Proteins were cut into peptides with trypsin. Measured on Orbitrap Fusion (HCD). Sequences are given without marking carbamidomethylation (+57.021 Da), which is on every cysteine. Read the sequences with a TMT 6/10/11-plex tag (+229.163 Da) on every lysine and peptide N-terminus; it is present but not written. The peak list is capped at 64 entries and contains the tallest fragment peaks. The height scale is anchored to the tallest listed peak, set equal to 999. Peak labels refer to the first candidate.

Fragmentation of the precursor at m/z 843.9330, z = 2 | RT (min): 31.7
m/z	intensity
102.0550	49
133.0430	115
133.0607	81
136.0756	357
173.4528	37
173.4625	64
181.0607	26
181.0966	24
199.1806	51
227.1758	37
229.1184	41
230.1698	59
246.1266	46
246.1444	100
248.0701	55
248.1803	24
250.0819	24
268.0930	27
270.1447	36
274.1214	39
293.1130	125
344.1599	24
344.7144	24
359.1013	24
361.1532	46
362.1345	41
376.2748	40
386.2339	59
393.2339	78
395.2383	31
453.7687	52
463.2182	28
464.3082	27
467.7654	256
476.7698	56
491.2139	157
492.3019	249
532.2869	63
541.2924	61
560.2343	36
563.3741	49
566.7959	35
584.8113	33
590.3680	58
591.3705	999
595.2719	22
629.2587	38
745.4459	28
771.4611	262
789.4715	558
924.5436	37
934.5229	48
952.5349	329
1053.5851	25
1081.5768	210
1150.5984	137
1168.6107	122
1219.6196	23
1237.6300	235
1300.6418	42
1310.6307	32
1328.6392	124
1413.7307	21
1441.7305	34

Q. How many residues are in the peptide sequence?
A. The peptide is 12 residues long.

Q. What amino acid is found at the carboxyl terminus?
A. N, asparagine.

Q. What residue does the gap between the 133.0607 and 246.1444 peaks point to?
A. Between the peaks lies a gap of 113.0837, matching leucine or isoleucine (L/I), for which the residue mass is 113.0841.

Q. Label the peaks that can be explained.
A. 102.0550: imm(E), 133.0430: imm(C(cam)), 133.0607: y1, 136.0756: imm(Y), 199.1806: internal LL-28, 227.1758: internal LL, 229.1184: y2-17, 230.1698: intact tag, 246.1266: internal CL-28, 246.1444: y2, 248.0701: internal SC, 274.1214: internal CL, 293.1130: internal YE, 361.1532: internal SCL, 393.2339: b1, 464.3082: a2, 491.2139: internal PTYE, 492.3019: b2, 563.3741: a3, 591.3705: b3, 771.4611: b5-18, 789.4715: b5, 924.5436: a6, 934.5229: b6-18, 952.5349: b6, 1053.5851: a7, 1081.5768: b7, 1150.5984: b8-18, 1168.6107: b8, 1300.6418: a9, 1310.6307: b9-18, 1328.6392: b9, 1413.7307: a10, 1441.7305: b10

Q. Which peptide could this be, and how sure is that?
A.
1. YVVPTYESCLLN: high